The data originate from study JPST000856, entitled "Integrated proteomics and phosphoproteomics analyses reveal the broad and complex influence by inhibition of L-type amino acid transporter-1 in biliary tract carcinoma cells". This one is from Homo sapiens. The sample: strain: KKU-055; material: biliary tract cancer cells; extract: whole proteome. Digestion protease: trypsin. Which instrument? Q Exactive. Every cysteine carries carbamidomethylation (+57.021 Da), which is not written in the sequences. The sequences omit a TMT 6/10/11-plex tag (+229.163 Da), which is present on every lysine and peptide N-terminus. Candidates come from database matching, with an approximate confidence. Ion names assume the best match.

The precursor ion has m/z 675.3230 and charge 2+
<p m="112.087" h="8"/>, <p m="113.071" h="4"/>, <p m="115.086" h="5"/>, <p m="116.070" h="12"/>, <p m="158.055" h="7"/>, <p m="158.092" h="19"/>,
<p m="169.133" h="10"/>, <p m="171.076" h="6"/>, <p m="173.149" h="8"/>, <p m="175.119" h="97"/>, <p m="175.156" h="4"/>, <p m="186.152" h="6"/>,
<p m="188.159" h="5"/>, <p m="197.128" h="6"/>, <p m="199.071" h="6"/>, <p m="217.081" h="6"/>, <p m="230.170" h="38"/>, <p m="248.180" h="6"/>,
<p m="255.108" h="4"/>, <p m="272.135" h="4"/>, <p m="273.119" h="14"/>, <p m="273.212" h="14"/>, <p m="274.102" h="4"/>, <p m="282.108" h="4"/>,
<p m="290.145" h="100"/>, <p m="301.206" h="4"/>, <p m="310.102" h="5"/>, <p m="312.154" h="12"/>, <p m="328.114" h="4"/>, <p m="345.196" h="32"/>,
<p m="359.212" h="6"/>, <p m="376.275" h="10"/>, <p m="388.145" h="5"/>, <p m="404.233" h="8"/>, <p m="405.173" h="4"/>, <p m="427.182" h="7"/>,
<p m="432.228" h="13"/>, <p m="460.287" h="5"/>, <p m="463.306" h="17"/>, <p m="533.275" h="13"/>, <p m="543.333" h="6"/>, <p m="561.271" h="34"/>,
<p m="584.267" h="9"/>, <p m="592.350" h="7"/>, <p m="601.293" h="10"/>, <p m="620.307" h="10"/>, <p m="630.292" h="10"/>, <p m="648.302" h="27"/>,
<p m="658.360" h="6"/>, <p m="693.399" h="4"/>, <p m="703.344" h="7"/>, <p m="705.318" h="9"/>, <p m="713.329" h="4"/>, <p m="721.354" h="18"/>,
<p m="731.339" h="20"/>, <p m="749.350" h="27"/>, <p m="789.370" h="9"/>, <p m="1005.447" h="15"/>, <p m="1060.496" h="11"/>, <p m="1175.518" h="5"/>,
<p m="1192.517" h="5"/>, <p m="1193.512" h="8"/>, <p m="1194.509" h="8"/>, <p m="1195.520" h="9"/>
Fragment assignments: 175.119 [y1] | 290.145 [y2] | 405.173 [y3] | 601.293 [y5] | 789.370 [y7] | 1005.447 [y9] | 345.196 [b1] | 432.228 [b2] | 561.271 [b3] | 648.302 [b4] | 749.350 [b5] | 1060.496 [b8] | 1175.518 [b9] | 158.092 [y1-NH3] | 272.135 [y2-H2O] | 273.119 [y2-NH3] | 388.145 [y3-NH3] | 584.267 [y5-NH3] | 630.292 [b4-H2O] | 731.339 [b5-H2O] | 404.233 [a2] | 533.275 [a3] | 620.307 [a4] | 721.354 [a5] | 169.133 [int PV-CO] | 197.128 [int PV] | 199.071 [int SE-H2O] | 217.081 [int SE] | 312.154 [int PVD] | 427.182 [int PVDD] | 112.087 [imm(R-NH3)] | 230.170 [cleaved tag]
Best candidate: DSESTPVDDR [very high]
Modifications: only the fixed ones; Elemental formula: C51[13C]4H89N14[15N]O24; Bonds covered: 8 of 9; Source protein: Probable ATP-dependent RNA helicase DDX20 (DDX20, Q9UHI6); Residues: 684-693; Precursor neutral mass: 1348.631 Da; Stretches of unproven order: P6-V7